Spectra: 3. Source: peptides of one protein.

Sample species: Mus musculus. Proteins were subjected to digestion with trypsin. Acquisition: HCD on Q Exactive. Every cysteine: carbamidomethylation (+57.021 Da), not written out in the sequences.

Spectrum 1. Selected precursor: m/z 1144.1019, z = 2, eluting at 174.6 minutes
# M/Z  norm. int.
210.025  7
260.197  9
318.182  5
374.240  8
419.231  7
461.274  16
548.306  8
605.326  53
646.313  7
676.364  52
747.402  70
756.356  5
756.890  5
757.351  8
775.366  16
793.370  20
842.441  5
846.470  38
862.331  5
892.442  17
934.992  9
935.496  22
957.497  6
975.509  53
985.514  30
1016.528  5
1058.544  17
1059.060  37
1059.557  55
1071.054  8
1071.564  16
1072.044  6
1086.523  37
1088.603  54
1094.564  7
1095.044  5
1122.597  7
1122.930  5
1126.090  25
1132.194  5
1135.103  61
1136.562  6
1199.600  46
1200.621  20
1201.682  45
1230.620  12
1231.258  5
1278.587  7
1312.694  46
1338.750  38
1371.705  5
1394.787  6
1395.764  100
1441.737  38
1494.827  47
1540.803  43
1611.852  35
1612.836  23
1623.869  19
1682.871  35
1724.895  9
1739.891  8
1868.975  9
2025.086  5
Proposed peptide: VAFTGSTEVGHLIQ(deam)VAAGSSNLK (0.99)
Ions assigned: y14 = 1395.76; y8 = 747.40; precursor-H2O^2 = 1135.10; y21^2 iso1 = 1059.56; y11 = 1088.60; y10 = 975.51; y6 = 605.33; y7 = 676.36; y15 = 1494.83; b13 = 1312.69; b12 = 1199.60; y12 = 1201.68; b15 = 1540.80; y13 = 1338.75; y9 = 846.47; b14 = 1441.74; y21^2 = 1059.06; b11 = 1086.52; b16 = 1611.85; b17 = 1682.87; y20^2 = 985.51; b8 = 793.37; y16 = 1623.87; b9 = 892.44; y4 = 461.27; b8-H2O = 775.37; y11-NH3 = 1071.56; y19 = 1868.98; y2 = 260.20; y19^2 = 934.99; y5 = 548.31; b22^2 = 1071.05; y3 = 374.24; b18 = 1739.89; b4 = 419.23; b7-H2O = 646.31; y22^2 = 1094.56; b20^2 = 957.50; b3 = 318.18

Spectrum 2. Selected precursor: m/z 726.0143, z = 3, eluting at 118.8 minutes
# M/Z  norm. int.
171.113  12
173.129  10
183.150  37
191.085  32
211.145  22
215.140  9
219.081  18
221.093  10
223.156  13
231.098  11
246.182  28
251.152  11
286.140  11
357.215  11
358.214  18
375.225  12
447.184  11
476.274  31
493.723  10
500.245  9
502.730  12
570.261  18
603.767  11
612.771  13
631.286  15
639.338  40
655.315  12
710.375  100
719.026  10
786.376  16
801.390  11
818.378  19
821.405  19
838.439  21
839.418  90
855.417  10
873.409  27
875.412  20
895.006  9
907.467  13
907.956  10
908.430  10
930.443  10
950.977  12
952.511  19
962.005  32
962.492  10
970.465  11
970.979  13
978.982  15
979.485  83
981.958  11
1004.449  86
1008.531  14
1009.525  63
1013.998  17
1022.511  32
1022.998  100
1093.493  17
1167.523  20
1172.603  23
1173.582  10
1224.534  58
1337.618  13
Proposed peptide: MSGSGRELGEYGLQ(deam)AYTEVK (0.99)
Ions assigned: y19^2 = 1023.00; y6 = 710.38; y7 = 839.42; b10 = 1004.45; y18^2 = 979.49; y9 = 1009.53; b12 = 1224.53; y5 = 639.34; a2 = 191.09; y4 = 476.27; y2 = 246.18; b9 = 875.41; b11 = 1167.52; y8 = 952.51; y7-H2O = 821.41; b8 = 818.38; b2 = 219.08; y19-H2O^2 = 1014.00; b13 = 1337.62; y18-NH3^2 = 970.98; b12^2 = 612.77; int(LG) = 171.11; y3 = 375.23; y17^2 = 950.98; b10^2 = 502.73; int(TE) = 231.10; b12-H2O^2 = 603.77; y3-H2O = 357.22; b10-H2O^2 = 493.72; int(YG) = 221.09

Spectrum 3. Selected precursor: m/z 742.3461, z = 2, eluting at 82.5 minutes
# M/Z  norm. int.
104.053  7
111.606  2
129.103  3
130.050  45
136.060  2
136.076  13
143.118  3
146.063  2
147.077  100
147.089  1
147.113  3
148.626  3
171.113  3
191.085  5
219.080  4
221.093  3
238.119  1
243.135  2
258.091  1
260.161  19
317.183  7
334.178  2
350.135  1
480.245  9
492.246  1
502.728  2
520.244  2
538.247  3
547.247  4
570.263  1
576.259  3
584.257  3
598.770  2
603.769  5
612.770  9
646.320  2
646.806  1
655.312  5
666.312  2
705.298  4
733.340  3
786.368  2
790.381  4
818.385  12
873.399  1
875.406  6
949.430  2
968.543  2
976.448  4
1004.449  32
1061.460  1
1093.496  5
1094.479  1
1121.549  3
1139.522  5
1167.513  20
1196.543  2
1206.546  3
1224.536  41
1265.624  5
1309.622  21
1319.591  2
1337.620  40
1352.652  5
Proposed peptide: MSGSGRELGEYGLQ (0.99)
Ions assigned: y1 = 147.08; y1-NH3 = 130.05; b12 = 1224.54; b13 = 1337.62; b10 = 1004.45; a13 = 1309.62; b11 = 1167.51; y2 = 260.16; immonium Y = 136.08; b8 = 818.39; y4 = 480.25; b12^2 = 612.77; immonium M = 104.05; y3 = 317.18; b9 = 875.41; y13 = 1352.65; y12 = 1265.62; a11 = 1139.52; a2 = 191.09; b12-H2O^2 = 603.77; b7 = 705.30; b2 = 219.08; a10 = 976.45; int(YG) = 221.09; int(LG) = 171.11; int(LG-CO) = 143.12; b6 = 576.26; precursor-H2O^2 = 733.34; b11^2 = 584.26; int(YGL) = 334.18; y2-NH3 = 243.14; b10^2 = 502.73; y6 = 666.31; a12 = 1196.54; int(GEY) = 350.14; b3-H2O = 258.09

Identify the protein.
Aldehyde dehydrogenase, mitochondrial (Aldh2, P47738).

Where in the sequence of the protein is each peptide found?
VAFTGSTEVGHLIQVAAGSSNLK (260-282), MSGSGRELGEYGLQ (489-502), MSGSGRELGEYGLQAYTEVK (489-508).

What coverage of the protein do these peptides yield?
They account for 43 of the protein's 519 residues (8%).